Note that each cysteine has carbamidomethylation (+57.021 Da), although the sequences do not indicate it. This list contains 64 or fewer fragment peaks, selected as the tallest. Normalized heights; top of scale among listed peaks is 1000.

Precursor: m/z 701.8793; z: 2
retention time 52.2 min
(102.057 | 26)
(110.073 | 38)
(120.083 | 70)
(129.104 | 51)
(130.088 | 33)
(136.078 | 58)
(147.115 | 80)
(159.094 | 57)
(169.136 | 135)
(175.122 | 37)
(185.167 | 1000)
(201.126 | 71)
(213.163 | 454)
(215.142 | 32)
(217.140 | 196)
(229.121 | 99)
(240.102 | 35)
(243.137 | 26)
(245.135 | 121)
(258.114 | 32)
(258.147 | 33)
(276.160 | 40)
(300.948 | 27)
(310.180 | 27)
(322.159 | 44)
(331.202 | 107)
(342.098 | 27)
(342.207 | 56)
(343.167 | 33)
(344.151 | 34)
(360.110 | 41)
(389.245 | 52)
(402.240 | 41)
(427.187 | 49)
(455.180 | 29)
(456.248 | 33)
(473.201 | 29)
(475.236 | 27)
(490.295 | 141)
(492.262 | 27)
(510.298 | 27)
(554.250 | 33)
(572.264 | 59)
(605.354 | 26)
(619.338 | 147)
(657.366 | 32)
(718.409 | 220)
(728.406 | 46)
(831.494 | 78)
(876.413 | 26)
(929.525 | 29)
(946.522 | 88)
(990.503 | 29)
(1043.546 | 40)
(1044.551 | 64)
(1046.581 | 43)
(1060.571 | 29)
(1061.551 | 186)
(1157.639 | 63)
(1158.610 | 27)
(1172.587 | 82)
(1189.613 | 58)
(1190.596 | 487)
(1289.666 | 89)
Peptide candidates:
1. IVEN[Deamidated]DIVETLEK: confident
Molecular formula: C61H103N13O24; Precursor mass error: +14.4 ppm; Bonds covered: 11 of 11; Protein: ATP-dependent 6-phosphofructokinase (pfkA, A0AAW9JY02); Protein's organism: Carnobacterium maltaromaticum; Neutral mass: 1401.744 Da; Order not fixed by the main ion series: none
Fragment annotation: Imm-E (102.06), y1-H2O (129.10), y1-NH3 (130.09), y1 (147.12), a2 (185.17), int. VE-CO (201.13), b2 (213.16), int. TL (215.14), int. VE (229.12), int. LE (243.14), y2-H2O (258.15), y2 (276.16), int. EN[Deamidated]D-H2O (342.10), b3 (342.21), int. VEN[Deamidated] (344.15), int. EN[Deamidated]D (360.11), y3 (389.25), y4 (490.30), b5-H2O (554.25), b5 (572.26), y5 (619.34), y6 (718.41), y7 (831.49), y8 (946.52), y9-H2O (1043.55), y9 (1061.55), y10-H2O (1172.59), y10 (1190.60), y11 (1289.67)

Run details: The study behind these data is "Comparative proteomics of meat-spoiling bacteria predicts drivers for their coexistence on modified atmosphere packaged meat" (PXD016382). The sample: material: bacterial cells; medium: meat simulation medium; time: exponential growth phase. The protein sample was treated with trypsin for digestion. Fragmentation: HCD; instrument: Q Exactive HF-X.